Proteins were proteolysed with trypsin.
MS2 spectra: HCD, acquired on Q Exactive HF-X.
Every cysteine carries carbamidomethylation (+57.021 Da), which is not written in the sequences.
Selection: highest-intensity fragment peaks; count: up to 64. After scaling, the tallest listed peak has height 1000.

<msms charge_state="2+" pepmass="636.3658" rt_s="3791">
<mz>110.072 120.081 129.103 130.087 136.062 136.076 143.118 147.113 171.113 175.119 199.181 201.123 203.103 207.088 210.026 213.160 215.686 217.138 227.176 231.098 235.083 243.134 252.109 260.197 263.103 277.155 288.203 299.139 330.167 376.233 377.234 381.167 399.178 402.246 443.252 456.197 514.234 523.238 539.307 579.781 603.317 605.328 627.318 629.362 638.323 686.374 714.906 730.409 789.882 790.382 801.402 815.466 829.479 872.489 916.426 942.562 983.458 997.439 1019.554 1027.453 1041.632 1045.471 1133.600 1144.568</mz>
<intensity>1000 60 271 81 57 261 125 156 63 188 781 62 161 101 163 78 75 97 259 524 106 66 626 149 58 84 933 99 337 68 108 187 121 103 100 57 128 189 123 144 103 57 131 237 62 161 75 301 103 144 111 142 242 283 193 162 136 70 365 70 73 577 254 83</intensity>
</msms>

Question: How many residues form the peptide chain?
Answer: The peptide has 13 residues.

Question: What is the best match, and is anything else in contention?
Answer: TEVLVTPAGVASK
Probability: 0.99

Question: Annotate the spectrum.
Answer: y1-H2O (129.103), y1-NH3 (130.087), y1 (147.113), a2 (203.103), b2 (231.098), b3 (330.167), b4 (443.252), y7 (629.362), y8 (730.409), y9 (829.479), y10 (942.562), y11 (1041.632)
Looks chimeric with: HNFGPITTDIR, 2+, precursor 635.83. Ions: y1 (175.119), b2 (252.109), y2 (288.203), b3 (399.178), b4 (456.197), y5 (605.328), y7 (815.466), y8 (872.489), b9 (983.458), y9 (1019.554), y10 (1133.600)